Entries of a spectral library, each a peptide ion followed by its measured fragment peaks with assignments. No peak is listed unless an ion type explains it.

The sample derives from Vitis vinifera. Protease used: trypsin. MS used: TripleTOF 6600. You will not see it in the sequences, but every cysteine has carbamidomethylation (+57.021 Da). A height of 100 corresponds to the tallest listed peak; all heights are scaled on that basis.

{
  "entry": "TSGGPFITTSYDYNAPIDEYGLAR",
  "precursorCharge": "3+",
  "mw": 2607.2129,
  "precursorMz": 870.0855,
  "mass": [136.073,175.116,246.148,326.169,366.127,416.255,467.167,517.265,529.243,547.245,579.323,642.323,660.337,708.366,709.378,823.383,936.478,1033.534,1104.572,1218.579,1227.552],
  "intensity": [45,8,8,11,8,15,8,22,8,8,22,15,15,15,8,34,24,100,8,8,11],
  "annotation": ["immonium Y","y1","y2","PID internal","SYD internal","y4","TSYD internal","y9 2+","b6-H2O","b6","y5","b7-H2O","b7","y6","y6 iso1","y7","y8","y9","y10","y11","b12"]
}
P(correct): 99%

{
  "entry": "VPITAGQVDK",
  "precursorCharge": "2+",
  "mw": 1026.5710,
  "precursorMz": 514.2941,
  "mass": [101.072,147.111,169.133,183.151,197.125,211.143,215.138,262.140,310.206,312.193,361.211,393.244,455.750,464.755,546.293,617.328,667.376,718.366,831.465,928.523],
  "intensity": [4,42,34,41,32,18,7,25,4,10,7,7,10,96,34,46,4,100,38,22],
  "annotation": ["immonium Q","y1","a2","PI-CO internal","b2","PI internal","IT internal","y2","b3","PIT internal","y3","b4-H2O","y9-H2O 2+","y9 2+","y5","y6","b7","y7","y8","y9"]
}
P(correct): 99%

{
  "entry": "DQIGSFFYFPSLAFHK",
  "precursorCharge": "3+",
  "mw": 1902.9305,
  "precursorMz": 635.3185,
  "mass": [110.070,120.079,136.078,143.121,171.114,173.128,201.119,216.094,226.081,227.070,244.092,245.092,266.159,274.121,283.144,284.177,285.134,292.124,311.142,343.196,431.236,702.392,799.449,946.513,1109.570,1256.635],
  "intensity": [10,88,19,5,5,10,10,10,5,10,100,5,5,15,10,5,10,10,10,5,10,10,59,25,21,10],
  "annotation": ["immonium H","immonium F","immonium Y","IG-CO internal","IG internal","SL-CO internal","SL internal","a2","b2-H2O","b2-NH3","b2","b2 iso1","y2-H2O","GSF-H2O internal","FY-CO internal","y2","FH internal","GSF internal","FY internal","y6-NH3 2+","y3","y6","y7","y8","y9","y10"]
}
P(correct): 99%